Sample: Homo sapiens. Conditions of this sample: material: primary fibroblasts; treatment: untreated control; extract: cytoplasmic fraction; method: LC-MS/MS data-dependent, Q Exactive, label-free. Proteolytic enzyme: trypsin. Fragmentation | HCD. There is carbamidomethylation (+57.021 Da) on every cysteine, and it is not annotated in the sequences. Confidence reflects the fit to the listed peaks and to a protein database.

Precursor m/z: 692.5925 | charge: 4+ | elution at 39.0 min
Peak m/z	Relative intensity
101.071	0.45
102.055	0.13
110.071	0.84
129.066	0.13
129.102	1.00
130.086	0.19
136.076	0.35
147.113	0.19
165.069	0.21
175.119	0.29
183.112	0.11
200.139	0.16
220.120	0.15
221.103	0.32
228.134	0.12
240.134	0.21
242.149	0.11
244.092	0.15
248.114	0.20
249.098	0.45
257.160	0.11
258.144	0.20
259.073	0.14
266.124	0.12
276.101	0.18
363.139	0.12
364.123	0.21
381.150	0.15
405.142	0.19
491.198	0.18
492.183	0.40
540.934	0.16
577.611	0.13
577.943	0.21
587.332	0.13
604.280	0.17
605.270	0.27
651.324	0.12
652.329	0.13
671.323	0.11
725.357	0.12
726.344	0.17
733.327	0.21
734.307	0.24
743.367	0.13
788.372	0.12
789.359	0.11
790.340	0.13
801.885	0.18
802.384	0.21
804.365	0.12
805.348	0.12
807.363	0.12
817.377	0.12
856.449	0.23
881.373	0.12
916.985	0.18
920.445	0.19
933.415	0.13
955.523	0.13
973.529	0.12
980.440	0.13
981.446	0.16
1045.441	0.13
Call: QHDQLEAQKLEYHQVIQQM(ox)EQK
Estimated probability: 90%
PTMs: oxidation on M19 | Formula: C118H187N35O40S | Cleavages seen: 6 of 21 | Protein: Nucleobindin-2 (NUCB2, P80303) | Residues: 378-399 | Precursor neutral mass: 2766.341 Da
Peak assignments:
ion	m/z
a1	101.071
imm. E	102.055
imm. H	110.071
y1-H2O	129.102
y1-NH3	130.086
imm. Y	136.076
y1	147.113
internal QV-CO	200.139
internal QV	228.134
internal QL	242.149
internal DQ	244.092
b2-H2O	248.114
b2-NH3	249.098
y2-H2O	257.160
y2-NH3	258.144
b2	266.124
internal QM(ox)	276.101
b3-H2O	363.139
b3-NH3	364.123
b3	381.150
internal QM(ox)E	405.142
b4-H2O	491.198
b4-NH3	492.183
b13+++	540.934
b5-H2O	604.280
b5-NH3	605.270
b6-H2O	733.327
b6-NH3	734.307
y6-CH4SO	743.367
y6-H2O	789.359
y6-NH3	790.340
b13-H2O++	801.885
b13-NH3++	802.384
b7-H2O	804.365
b7-NH3	805.348
y6	807.363
y7-CH4SO	856.449
y7	920.445
y8-CH4SO	955.523